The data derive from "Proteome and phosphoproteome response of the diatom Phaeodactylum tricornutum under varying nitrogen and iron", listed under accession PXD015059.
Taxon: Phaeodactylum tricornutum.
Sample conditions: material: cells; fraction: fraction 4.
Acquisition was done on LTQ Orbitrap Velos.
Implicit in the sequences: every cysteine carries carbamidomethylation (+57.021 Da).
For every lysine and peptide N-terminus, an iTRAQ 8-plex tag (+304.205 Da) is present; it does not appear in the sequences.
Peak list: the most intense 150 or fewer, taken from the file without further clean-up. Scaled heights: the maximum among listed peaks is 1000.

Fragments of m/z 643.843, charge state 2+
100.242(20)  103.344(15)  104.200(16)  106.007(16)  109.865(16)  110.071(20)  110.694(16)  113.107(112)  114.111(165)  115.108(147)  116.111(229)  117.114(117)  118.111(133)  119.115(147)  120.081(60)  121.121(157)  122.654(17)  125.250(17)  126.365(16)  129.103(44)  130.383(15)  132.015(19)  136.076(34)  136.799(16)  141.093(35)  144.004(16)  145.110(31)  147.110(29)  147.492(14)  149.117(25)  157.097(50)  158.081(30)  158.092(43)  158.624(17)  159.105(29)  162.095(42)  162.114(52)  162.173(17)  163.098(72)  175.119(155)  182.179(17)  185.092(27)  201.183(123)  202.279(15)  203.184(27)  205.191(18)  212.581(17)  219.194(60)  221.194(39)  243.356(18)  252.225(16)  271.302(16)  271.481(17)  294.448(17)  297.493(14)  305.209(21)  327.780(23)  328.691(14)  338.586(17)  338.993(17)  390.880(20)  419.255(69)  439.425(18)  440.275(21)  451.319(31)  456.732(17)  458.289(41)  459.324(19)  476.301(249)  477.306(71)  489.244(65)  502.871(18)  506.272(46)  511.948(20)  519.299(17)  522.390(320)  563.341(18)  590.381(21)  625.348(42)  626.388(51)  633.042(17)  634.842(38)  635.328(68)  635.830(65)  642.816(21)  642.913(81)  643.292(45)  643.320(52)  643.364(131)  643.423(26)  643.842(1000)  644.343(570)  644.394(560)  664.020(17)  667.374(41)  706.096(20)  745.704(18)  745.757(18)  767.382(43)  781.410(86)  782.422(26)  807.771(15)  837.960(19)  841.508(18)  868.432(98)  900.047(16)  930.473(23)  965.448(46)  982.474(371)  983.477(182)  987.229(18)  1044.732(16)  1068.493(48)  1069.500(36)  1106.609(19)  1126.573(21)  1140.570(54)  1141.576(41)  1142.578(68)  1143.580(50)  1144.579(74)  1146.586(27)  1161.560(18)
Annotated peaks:
* 113.107 = reporter
* 114.111 = reporter
* 115.108 = reporter
* 116.111 = reporter
* 117.114 = reporter
* 118.111 = reporter
* 119.115 = reporter
* 121.121 = reporter
* 158.092 = y_1-NH3
* 175.119 = y_1
* 305.209 = intact tag
* 419.255 = b_1
* 489.244 = y_4-NH3
* 506.272 = y_4
* 634.842 = parent-H2O^2
* 635.328 = parent-NH3^2
* 635.830 = parent-NH3^2 M+1
* 643.842 = parent^2
* 644.343 = parent^2 M+1
* 667.374 = b_3
* 767.382 = y_6
* 781.410 = b_4
* 782.422 = b_4 M+1
* 868.432 = y_7
Proposed peptide: NTFNPSFR
Reliability: very high, 99%
Modifications: only the fixed ones | Theoretical neutral mass: 1285.6722 Da | Measured neutral mass: 1285.671 Da